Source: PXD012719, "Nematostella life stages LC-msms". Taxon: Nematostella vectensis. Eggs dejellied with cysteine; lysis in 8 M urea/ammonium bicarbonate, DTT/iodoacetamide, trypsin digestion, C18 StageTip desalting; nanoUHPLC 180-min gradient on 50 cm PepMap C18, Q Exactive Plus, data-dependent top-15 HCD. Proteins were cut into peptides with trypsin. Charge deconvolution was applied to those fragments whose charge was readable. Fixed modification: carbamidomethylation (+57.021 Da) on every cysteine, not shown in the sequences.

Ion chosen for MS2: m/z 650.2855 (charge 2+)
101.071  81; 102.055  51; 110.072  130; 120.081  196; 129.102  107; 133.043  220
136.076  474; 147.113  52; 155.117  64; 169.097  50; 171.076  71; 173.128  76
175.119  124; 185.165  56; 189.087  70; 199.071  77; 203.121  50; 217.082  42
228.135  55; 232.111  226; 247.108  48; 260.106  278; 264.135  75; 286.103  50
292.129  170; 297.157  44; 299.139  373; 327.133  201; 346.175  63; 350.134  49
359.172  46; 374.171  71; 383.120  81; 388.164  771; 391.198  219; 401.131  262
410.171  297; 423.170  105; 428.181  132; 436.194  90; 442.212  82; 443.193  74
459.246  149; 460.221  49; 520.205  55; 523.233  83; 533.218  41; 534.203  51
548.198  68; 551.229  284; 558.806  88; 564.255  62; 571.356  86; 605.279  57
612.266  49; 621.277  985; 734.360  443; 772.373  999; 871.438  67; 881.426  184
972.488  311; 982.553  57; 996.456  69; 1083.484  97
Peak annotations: immonium Q 101.071, a1+ 102.055, immonium F 120.081, immonium C(cam) 133.043, y1+ 175.119, a2+ 189.087, b2-H2O+ 199.071, b2+ 217.082, b3-H2O+ 286.103, int SDF 350.134, y6-NH3++ 359.172, b4-H2O+ 401.131, y3+ 436.194, b5-H2O+ 548.198, y4+ 564.255, y5+ 621.277, y6+ 734.360, y7+ 881.426, y8+ 996.456, y9+ 1083.484
Interpretation: ESSDFLGQCTR (confidence 99%)
PTMs: only the fixed ones; Chemical formula: C52H82N16O21S; Calculated mass: 1298.5561 Da; Precursor mass error: +0.3 ppm; Intensity explained: 32%; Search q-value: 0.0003; From protein: Clu domain-containing protein (NEMVEDRAFT_v1g60050, A7RFD0); Protein's organism: Nematostella vectensis